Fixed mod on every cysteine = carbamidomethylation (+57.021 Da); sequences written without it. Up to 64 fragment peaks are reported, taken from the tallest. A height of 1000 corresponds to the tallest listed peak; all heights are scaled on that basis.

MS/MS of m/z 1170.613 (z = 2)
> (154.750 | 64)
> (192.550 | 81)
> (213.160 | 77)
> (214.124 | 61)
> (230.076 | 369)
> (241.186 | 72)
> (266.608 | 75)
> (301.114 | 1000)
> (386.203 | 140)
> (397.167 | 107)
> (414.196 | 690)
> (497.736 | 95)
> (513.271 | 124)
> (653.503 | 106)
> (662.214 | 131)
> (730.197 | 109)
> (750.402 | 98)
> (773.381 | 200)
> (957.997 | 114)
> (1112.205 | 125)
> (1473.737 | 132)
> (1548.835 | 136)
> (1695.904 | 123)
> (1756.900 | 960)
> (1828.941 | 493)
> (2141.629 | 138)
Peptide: DNAIVAPSVTLNTATVTNNPEAK
Confidence: 90%
Not ruled out: nothing close
Modifications: none; Intensity explained: 65%; Organism: Bdellovibrio bacteriovorus
Fragment ions:
773.381: y7
1473.737: y14
1756.900: y17
230.076: b2
301.114: b3
414.196: b4
513.271: b5
397.167: b4-NH3
386.203: a4
213.160: int IV

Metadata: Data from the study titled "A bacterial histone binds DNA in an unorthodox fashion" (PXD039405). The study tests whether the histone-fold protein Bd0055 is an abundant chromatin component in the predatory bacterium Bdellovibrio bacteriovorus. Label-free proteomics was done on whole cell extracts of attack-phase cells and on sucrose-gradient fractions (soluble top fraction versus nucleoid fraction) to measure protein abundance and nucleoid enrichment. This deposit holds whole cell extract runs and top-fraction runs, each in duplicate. Conditions of this sample: organism: Bdellovibrio bacteriovorus; material: cells; extract: whole cell extract; method: Q Exactive, HCD, 120 min gradient. Proteins were digested with trypsin. Fragmentation used: HCD.